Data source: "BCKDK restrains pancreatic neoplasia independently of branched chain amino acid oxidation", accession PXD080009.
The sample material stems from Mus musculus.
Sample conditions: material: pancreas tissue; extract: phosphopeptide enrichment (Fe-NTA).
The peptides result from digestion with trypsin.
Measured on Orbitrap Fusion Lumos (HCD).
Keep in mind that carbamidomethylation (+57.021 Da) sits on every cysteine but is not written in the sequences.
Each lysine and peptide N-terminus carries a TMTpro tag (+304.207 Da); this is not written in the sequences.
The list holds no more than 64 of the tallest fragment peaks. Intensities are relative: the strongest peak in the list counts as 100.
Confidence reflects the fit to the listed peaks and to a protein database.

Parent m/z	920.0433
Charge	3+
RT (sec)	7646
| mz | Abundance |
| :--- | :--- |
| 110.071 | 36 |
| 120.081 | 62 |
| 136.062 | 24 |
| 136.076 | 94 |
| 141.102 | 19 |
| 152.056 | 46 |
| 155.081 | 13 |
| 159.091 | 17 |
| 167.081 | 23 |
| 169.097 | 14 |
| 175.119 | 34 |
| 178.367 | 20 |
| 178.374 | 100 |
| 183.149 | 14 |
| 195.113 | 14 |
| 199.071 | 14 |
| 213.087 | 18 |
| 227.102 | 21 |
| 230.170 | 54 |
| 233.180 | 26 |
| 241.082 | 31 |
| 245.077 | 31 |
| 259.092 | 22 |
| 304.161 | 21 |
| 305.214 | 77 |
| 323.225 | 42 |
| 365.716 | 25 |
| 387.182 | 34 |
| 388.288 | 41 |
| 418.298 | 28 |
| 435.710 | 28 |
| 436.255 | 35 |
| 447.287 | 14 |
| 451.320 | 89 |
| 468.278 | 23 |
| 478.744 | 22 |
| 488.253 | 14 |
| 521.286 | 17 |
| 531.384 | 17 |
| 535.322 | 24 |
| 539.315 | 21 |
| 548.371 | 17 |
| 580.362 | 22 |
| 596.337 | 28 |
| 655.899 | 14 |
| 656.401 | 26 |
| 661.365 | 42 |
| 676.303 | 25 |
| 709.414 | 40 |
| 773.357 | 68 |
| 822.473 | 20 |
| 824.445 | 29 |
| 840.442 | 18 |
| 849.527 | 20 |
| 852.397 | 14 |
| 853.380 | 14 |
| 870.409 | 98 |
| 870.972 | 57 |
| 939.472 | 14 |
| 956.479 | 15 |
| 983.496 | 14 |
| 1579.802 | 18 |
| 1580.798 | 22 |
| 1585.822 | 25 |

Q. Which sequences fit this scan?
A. YAGLDDT(ph)DS(ph)EDELPPGWEER
P(correct): 99%

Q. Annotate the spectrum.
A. imm Y 136.076, imm W 159.091, y1 175.119, y2 304.161, whole tag 305.214, y6 2+ 387.182, y7 2+ 435.710, b1 468.278, b2 539.315, b3 596.337, y5 676.303, b4 709.414, y6 773.357, b5 824.445, y7-H2O 852.397, y7-NH3 853.380, y7 870.409, b6 939.472, y8 983.496

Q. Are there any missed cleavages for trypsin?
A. There are none.